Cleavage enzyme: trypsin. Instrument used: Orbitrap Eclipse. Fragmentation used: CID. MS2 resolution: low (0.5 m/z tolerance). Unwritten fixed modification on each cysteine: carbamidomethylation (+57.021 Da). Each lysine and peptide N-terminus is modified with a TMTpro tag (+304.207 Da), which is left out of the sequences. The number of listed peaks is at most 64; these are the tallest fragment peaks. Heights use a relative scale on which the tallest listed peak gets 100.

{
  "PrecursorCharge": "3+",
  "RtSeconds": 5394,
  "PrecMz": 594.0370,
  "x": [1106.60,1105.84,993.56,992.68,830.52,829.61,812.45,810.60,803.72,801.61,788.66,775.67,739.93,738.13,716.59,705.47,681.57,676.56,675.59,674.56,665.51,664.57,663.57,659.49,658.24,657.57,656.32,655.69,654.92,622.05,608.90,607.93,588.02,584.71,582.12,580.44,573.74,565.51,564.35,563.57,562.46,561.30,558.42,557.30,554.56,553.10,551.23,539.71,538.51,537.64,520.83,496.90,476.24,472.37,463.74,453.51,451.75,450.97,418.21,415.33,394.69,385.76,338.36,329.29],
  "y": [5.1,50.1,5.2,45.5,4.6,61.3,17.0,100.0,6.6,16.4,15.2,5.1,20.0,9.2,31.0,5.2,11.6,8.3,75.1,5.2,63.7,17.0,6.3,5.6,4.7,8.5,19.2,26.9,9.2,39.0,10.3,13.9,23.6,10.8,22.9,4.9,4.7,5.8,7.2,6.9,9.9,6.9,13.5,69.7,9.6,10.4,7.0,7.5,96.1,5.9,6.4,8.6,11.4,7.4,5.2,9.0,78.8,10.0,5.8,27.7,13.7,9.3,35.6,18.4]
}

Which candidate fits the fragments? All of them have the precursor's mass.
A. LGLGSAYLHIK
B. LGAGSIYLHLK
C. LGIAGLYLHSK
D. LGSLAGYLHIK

LGIAGLYLHSK, option C. b and y ions matched to peaks: 8 for A, 7 for B, 18 for C and 11 for D.

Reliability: confident
Peak identities:
451.75	y1 +K
538.51	y2 +S
675.59	y3 +H
338.36	y3^2+
788.66	y4 +L
476.24	y5^2+ +Y
659.49	b4
716.59	b5 +G
829.61	b6 +L
415.33	b6^2+
992.68	b7 +Y
496.90	b7^2+
1105.84	b8 +L
622.05	b9^2+ +H
665.51	b10^2+ +S
657.57	y3-18
676.56	y3 iso1
830.52	b6 iso1
993.56	b7 iso1